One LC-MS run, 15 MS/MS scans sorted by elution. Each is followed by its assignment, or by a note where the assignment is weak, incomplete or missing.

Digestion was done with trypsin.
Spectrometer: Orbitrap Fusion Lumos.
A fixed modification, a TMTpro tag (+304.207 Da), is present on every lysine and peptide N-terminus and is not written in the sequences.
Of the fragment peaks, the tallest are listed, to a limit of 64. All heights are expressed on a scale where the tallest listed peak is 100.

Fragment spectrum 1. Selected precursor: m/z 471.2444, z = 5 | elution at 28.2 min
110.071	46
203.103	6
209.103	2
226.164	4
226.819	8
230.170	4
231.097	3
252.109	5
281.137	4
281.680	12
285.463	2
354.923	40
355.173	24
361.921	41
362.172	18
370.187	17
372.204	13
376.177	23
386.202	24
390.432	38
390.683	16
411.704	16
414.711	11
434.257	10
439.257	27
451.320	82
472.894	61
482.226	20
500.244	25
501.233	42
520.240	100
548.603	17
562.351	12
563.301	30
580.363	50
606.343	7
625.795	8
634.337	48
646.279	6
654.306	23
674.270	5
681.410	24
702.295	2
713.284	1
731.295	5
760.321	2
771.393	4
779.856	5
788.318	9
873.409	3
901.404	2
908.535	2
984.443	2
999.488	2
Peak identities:
451.320  y1 +K
226.164  y1 2+
580.363  y2 +E
681.410  y3 +T
908.535  y6 +GGL
434.257  b1 +E
563.301  b2 +E
634.337  b3 +A
771.393  b4 +H
386.202  b4 2+
414.711  b5 2+ +G
999.488  b8 +GGG
500.244  b8 2+
625.795  b11 2+ +HGG
654.306  b12 2+ +G
482.226  b13 3+ +H
501.233  b14 3+ +G
779.856  b15 2+ +G
520.240  b15 3+
562.351  y2-H2O
281.680  y2-H2O 2+
606.343  a3
203.103  internal TE-CO
209.103  internal AH
231.097  internal TE
252.109  internal HGG
110.071  imm H
Proposed sequence: EEAHGGGGHGGGHGGLTEK
Conf.: secure, 99%
Runners-up: nothing close
Chemical formula: C86[13C]14H156N28[15N]4O33; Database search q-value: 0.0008; From protein: Fibronectin type-III domain-containing protein (Bd3610, Q6MHD9)

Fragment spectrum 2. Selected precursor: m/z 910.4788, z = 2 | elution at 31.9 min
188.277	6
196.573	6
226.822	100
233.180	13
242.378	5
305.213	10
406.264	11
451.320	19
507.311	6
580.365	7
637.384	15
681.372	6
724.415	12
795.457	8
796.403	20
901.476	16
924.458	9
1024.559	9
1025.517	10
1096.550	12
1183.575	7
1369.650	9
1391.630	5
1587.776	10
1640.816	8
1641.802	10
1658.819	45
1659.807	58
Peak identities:
451.320  y1 +K
580.365  y2 +E
637.384  y3 +G
724.415  y4 +S
795.457  y5 +A
1024.559  y7 +QT
406.264  b1 +T
507.311  b2 +T
681.372  b4 +SS
796.403  b5 +D
924.458  b6 +Q
1025.517  b7 +T
1096.550  b8 +A
1183.575  b9 +S
1369.650  b11 +GE
901.476  precursor-H2O 2+
305.213  cleaved tag
Proposed sequence: TTSSDQTASGEK
Conf.: secure, 99%
Runners-up: nothing close
Chemical formula: C62[13C]14H128N16[15N]4O30; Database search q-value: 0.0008

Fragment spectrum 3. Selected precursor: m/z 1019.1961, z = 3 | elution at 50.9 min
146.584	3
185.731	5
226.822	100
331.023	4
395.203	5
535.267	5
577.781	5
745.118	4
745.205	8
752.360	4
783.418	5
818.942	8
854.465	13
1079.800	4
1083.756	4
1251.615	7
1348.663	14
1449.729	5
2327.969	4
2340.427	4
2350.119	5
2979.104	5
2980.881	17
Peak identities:
395.203  y3 +GYR
752.360  y6 +IED
577.781  y10 2+
1251.615  y11 +P
1348.663  y12 +P
535.267  b2 +DD
783.418  b9 2+
818.942  b10 2+ +A
854.465  b11 2+ +A
Proposed sequence: DDQGGLKQDAAPPPPHAIEDGYR
Conf.: probable, 90%
Runners-up: nothing close
Chemical formula: C121[13C]14H209N33[15N]4O43; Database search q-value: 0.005

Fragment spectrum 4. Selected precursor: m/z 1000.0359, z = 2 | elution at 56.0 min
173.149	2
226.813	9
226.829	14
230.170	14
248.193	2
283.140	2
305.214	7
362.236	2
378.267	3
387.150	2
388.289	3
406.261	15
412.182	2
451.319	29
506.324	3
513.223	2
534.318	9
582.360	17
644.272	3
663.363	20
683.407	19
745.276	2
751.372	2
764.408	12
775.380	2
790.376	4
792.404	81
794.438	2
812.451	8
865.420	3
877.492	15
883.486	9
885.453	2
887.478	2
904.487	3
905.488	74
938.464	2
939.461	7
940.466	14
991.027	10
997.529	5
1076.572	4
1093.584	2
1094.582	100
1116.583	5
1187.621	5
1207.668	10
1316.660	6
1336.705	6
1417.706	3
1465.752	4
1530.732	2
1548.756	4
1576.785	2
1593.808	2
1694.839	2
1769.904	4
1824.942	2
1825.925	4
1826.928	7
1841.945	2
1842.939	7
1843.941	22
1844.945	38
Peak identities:
451.319  y1 +K
582.360  y2 +M
683.407  y3 +T
812.451  y4 +E
883.486  y5 +A
997.529  y6 +N
1094.582  y7 +P
1207.668  y8 +I
1336.705  y9 +E
1465.752  y10 +Q(+0.98)
1593.808  y11 +Q
406.261  b1 +T
534.318  b2 +Q
663.363  b3 +Q(+0.98)
792.404  b4 +E
905.488  b5 +I
1116.583  b7 +PN
1187.621  b8 +A
1316.660  b9 +E
1417.706  b10 +T
1548.756  b11 +M
794.438  y4-H2O
1076.572  y7-H2O
1576.785  y11-NH3
775.380  b4-NH3
887.478  b5-H2O
1530.732  b11-H2O
378.267  a1
506.324  a2
764.408  a4
877.492  a5
991.027  precursor-H2O 2+
283.140  internal PNA
387.150  internal QQ(+0.98)E
412.182  internal PNAE
644.272  internal PNAETM
305.214  cleaved tag
Proposed sequence: TQQ(+0.98)EIPNAETMK
Conf.: secure, 99%
Runners-up: nothing close
Chemical formula: C73[13C]14H145N17[15N]4O29S; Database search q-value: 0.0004

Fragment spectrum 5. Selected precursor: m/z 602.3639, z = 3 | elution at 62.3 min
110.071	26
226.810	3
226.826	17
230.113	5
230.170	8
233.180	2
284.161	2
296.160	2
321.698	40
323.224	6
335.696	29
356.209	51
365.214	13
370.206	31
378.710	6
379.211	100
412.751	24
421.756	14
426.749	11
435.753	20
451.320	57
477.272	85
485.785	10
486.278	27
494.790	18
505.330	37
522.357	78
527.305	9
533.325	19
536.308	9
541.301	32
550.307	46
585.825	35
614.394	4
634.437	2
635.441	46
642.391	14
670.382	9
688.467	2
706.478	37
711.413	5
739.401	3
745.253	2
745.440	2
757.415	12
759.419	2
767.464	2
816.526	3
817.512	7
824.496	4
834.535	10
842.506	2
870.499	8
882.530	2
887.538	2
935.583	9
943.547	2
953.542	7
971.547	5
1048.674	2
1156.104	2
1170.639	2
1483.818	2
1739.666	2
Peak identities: none
Proposed sequence: no peptide assigned

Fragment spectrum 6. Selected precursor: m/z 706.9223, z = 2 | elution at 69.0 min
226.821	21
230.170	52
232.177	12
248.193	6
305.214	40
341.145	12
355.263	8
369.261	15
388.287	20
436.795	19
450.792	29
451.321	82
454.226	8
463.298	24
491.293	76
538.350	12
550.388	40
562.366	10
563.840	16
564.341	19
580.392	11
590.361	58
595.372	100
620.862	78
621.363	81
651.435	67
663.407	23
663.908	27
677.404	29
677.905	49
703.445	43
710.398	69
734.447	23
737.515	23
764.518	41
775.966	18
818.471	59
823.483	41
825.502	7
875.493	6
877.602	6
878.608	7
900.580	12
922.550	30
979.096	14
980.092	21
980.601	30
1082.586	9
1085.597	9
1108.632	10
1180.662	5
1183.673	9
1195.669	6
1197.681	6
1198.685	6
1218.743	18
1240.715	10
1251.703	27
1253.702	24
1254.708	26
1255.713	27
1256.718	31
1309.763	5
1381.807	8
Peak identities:
451.321  y1 +K
538.350  y2 +S
595.372  y3 +G
710.398  y4 +N(+0.98)
823.483  y5 +L
922.550  y6 +V
491.293  b1 +W
590.361  b2 +V
703.445  b3 +L
818.471  b4 +N(+0.98)
875.493  b5 +G
463.298  a1
562.366  a2
305.214  cleaved tag
Proposed sequence: WVLN(+0.98)GSK
Conf.: secure, 99%
Runners-up: nothing close
Chemical formula: C53[13C]14H107N11[15N]4O17; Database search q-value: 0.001; From protein: Short/branched chain specific acyl-CoA dehydrogenase, mitochondrial (Bd1973, Q6MLN4)

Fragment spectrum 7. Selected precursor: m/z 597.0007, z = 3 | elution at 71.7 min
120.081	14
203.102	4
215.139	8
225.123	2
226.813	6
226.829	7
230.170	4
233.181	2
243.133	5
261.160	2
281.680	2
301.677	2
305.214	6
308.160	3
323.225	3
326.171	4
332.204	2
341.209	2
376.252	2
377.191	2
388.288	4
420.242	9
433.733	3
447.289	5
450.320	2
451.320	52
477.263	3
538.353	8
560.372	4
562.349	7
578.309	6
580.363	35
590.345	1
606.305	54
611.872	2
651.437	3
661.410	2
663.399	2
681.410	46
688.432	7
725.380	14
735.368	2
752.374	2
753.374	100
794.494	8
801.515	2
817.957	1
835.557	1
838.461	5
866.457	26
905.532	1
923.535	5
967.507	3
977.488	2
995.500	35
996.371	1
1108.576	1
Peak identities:
451.320  y1 +K
580.363  y2 +E
681.410  y3 +T
341.209  y3 2+
794.494  y4 +I
923.535  y5 +E
420.242  b1 +N(+0.98)
477.263  b2 +G
606.305  b3 +E
753.374  b4 +F
866.457  b5 +I
995.500  b6 +E
1108.576  b7 +I
562.349  y2-H2O
281.680  y2-H2O 2+
663.399  y3-H2O
332.204  y3-H2O 2+
905.532  y5-H2O
735.368  b4-H2O
977.488  b6-H2O
578.309  a3
725.380  a4
838.461  a5
967.507  a6
215.139  internal IT
225.123  internal IE-H2O
243.133  internal IE
261.160  internal FI
120.081  imm F
305.214  cleaved tag
Proposed sequence: N(+0.98)GEFIEITEK
Conf.: secure, 99%
Runners-up: nothing close
Chemical formula: C68[13C]14H131N13[15N]4O26; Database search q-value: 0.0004

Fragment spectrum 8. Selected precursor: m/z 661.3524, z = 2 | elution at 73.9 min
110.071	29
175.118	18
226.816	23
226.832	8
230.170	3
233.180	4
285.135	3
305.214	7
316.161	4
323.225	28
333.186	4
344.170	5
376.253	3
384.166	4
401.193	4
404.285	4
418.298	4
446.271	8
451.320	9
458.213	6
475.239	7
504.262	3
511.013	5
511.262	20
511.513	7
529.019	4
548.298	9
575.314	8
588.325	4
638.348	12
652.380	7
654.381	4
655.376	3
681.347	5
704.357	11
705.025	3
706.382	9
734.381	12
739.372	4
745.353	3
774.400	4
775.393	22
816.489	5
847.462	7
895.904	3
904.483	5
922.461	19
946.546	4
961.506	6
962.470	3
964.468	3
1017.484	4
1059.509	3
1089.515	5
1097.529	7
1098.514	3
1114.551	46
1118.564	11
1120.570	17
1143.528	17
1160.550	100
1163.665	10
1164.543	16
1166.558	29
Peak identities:
175.118  y1 +R
475.239  y4 +GGW
588.325  y5 +L
774.400  y6 +W
548.298  b2 +S(+27.99)Q
734.381  b3 +W
847.462  b4 +L
904.483  b5 +G
961.506  b6 +G
344.170  y2-NH3
401.193  y3-NH3
458.213  y4-NH3
706.382  a3
305.214  cleaved tag
Proposed sequence: S(+27.99)QWLGGWR
Conf.: uncertain, 40%
Runners-up: nothing close

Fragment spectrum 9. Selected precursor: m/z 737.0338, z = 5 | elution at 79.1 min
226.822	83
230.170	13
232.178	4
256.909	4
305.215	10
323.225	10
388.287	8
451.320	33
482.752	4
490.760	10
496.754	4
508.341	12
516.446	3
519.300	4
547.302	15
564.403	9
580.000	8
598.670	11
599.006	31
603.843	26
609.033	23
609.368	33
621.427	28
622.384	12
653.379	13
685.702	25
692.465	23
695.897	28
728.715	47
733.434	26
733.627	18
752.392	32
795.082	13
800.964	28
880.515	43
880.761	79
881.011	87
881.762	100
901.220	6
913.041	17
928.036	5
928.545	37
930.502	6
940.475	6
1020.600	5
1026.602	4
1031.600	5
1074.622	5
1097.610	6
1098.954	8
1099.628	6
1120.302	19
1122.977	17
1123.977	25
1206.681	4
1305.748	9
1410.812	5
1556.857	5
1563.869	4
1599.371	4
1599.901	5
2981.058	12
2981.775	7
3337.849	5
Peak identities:
451.320  y1 +K
508.341  y2 +G
622.384  y3 +N
928.545  y11 2+
490.760  b5 2+
547.302  b6 2+ +L
1206.681  b7 +L
603.843  b7 2+
1305.748  b8 +V
653.379  b8 2+
913.041  b10 2+ +SK
609.033  b10 3+
733.434  precursor-NH3 5+
305.215  cleaved tag
609.368  b10 3+ M+1
Proposed sequence: RENFELLVSKPTVVFKEENGK via the M+1 peak
Conf.: probable, 85%
Runners-up: nothing close
Chemical formula: C143[13C]28H279N33[15N]8O46; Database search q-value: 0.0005; From protein: Large ribosomal subunit assembly factor BipA (typA, Q6MRF0)

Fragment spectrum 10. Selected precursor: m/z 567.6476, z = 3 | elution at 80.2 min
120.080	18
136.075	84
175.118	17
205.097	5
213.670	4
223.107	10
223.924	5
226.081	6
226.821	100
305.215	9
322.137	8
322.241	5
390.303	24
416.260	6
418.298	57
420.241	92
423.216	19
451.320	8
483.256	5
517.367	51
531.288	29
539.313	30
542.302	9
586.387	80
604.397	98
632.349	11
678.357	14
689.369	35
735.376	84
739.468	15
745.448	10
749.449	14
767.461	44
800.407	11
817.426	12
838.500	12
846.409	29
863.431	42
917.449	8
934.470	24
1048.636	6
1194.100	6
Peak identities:
175.118  y1 +R
416.260  y3 +QL
531.288  y4 +S(+27.99)
678.357  y5 +F
735.376  y6 +G
863.431  y7 +Q
934.470  y8 +A
418.298  b1 +I
517.367  b2 +V
604.397  b3 +S
767.461  b4 +Y
838.500  b5 +A
846.409  y7-NH3
423.216  y7-H2O 2+
917.449  y8-NH3
586.387  b3-H2O
749.449  b4-H2O
390.303  a1
739.468  a4
205.097  internal GF
322.137  internal SYA
120.080  imm F
136.075  imm Y
305.215  cleaved tag
Proposed sequence: IVSYAQGFS(+27.99)QLR
Conf.: probable, 90%
Runners-up: nothing close
Chemical formula: C71[13C]7H122N18[15N]2O22; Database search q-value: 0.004

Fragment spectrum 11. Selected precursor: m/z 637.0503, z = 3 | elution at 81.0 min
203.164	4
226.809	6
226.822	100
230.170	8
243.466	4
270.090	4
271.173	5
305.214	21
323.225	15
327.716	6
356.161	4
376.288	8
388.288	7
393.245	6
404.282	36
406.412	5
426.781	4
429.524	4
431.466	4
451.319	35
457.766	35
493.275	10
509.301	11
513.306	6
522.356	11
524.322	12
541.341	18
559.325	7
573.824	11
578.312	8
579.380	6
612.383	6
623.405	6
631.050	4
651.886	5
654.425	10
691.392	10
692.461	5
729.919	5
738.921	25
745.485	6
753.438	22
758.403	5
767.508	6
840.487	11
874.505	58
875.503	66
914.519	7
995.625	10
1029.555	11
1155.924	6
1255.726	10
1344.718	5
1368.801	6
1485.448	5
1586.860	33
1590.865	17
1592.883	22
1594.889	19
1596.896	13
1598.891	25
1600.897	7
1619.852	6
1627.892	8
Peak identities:
451.319  y1 +K
579.380  y2 +Q
692.461  y3 +L
914.519  y5 +E(+21.98)A
457.766  y5 2+
1029.555  y6 +D
1255.726  y8 +LL
1368.801  y9 +L
753.438  y10 2+ +H
404.282  b1 +V
541.341  b2 +H
271.173  b2 2+
654.425  b3 +L
327.716  b3 2+
767.508  b4 +L
995.625  b6 +LD
573.824  b7 2+ +E(+21.98)
729.919  b10 2+ +ALQ
745.485  y4-H2O
376.288  a1
631.050  precursor-H2O 3+
305.214  cleaved tag
Proposed sequence: VHLLLDEALQK plus a sodium ion in place of a proton (+21.982 Da), site not determined
Conf.: probable, 90%
Runners-up: nothing close
From protein: Acyl-coenzyme A dehydrogenase (Bd2174, Q6ML47)

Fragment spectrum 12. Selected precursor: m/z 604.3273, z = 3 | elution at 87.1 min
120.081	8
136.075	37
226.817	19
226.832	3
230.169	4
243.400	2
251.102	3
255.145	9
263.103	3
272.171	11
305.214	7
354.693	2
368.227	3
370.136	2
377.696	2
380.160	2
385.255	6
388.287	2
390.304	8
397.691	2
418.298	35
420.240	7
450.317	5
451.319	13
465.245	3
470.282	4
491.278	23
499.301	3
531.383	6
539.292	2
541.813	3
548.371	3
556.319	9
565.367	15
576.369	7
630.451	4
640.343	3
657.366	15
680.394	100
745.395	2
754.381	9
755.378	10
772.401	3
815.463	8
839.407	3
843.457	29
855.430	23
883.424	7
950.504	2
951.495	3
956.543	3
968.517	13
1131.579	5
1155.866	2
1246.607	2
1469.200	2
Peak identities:
272.171  y2 +PR
385.255  y3 +L
499.301  y4 +N
556.319  y5 +G
657.366  y6 +T
772.401  y7 +D
855.430  y8 +T(-18.01)
968.517  y9 +L
1131.579  y10 +Y
1246.607  y11 +D
418.298  b1 +L
565.367  b2 +F
680.394  b3 +D
843.457  b4 +Y
956.543  b5 +L
255.145  y2-NH3
368.227  y3-NH3
539.292  y5-NH3
640.343  y6-NH3
754.381  y7-H2O
377.696  y7-H2O 2+
950.504  y9-H2O
951.495  y9-NH3
390.304  a1
815.463  a4
263.103  internal FD
120.081  imm F
136.075  imm Y
305.214  cleaved tag
Proposed sequence: LFDYLT(-18.01)DTGNLPR
Conf.: uncertain, 50%
Runners-up: LFDYLTD(-18.01)TGNLPR (outside chance, 35%)
Too few site-determining ions to place the modification firmly.

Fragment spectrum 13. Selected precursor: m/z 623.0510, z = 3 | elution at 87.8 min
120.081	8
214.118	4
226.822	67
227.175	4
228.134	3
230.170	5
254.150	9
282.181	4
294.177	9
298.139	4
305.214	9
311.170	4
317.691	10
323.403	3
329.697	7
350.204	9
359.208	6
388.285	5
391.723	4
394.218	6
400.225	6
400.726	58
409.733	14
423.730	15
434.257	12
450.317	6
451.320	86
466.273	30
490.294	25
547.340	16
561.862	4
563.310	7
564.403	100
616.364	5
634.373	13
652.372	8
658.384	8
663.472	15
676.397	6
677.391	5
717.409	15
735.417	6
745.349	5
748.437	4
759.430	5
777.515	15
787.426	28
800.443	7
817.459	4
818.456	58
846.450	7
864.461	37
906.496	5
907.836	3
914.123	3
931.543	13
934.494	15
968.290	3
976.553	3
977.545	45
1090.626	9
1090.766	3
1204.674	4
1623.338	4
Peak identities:
451.320  y1 +K
564.403  y2 +I
663.472  y3 +V
777.515  y4 +N
434.257  b1 +E
547.340  b2 +I
634.373  b3 +S
735.417  b4 +T
864.461  b5 +T(+27.99)
977.545  b6 +L
1090.626  b7 +L
1204.674  b8 +N
616.364  b3-H2O
717.409  b4-H2O
846.450  b5-H2O
214.118  internal NV
227.175  internal LL
228.134  internal LN
305.214  cleaved tag
Proposed sequence: EISTT(+27.99)LLNVIK
Conf.: probable, 90%
Runners-up: nothing close
Chemical formula: C72[13C]14H149N15[15N]4O25; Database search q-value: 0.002; From protein: Citrate synthase (cit, Q6MK98)

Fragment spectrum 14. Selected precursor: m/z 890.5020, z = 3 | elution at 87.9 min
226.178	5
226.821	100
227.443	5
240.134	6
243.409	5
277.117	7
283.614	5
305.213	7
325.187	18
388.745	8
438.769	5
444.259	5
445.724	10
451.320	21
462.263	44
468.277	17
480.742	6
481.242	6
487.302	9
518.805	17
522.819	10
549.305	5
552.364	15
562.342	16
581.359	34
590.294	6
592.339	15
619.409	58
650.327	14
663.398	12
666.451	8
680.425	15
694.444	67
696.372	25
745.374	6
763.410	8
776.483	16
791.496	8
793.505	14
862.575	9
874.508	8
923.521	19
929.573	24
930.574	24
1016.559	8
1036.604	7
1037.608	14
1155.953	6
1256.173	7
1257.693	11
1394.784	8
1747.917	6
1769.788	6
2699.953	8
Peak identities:
451.320  y1 +K
619.409  y3 +PA
929.573  y7
663.398  b4
776.483  b5 +I
923.521  b6 +M(+15.99)
1036.604  b7 +I
240.134  internal AAP
305.213  cleaved tag
930.574  y7 M+1
1037.608  b7 M+1
Proposed sequence: TGSLIM(+15.99)IFEVEGAAPAAAPAK via the M+1 peak
Conf.: probable, 90%
Runners-up: nothing close
Chemical formula: C108[13C]14H200N24[15N]4O35S; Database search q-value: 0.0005

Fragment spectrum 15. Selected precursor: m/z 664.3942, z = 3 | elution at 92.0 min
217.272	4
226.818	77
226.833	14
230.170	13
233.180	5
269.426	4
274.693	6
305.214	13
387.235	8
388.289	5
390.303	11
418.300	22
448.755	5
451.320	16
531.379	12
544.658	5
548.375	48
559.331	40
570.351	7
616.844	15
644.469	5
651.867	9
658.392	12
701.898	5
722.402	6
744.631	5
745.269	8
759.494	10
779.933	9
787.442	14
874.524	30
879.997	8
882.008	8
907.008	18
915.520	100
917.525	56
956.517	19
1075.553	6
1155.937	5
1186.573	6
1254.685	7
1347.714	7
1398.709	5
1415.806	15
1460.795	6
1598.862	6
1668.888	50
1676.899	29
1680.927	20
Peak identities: none
Proposed sequence: unidentified